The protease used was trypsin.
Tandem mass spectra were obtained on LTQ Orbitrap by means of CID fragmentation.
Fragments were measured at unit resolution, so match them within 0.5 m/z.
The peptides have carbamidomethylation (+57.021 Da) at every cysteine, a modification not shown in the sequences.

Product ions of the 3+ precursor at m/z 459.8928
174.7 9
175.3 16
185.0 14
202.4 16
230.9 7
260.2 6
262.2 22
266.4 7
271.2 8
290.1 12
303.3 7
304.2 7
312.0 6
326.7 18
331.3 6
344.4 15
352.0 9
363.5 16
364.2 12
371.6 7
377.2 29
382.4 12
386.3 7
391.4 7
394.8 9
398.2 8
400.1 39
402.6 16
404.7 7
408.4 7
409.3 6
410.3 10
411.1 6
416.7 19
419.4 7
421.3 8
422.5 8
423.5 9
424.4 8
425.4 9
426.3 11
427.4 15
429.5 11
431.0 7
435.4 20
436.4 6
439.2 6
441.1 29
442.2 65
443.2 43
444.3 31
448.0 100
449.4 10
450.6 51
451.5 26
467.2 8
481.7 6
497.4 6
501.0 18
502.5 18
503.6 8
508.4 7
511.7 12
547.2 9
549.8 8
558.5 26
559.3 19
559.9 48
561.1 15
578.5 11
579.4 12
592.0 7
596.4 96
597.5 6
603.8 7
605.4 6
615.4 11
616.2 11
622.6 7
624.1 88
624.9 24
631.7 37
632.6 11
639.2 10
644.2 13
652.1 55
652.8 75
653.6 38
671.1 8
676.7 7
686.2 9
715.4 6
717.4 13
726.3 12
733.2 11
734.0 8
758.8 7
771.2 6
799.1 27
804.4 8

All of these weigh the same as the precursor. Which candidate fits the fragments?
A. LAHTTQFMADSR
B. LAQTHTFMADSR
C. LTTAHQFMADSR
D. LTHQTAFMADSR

Candidate A, LAHTTQFMADSR.

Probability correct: 99%
Fragment matches:
185.0,b2
262.2,y2
326.7,b6^2+
363.5,y6^2+
377.2,y3
400.1,b7^2+
448.0,y4
652.1,b6
726.3,y6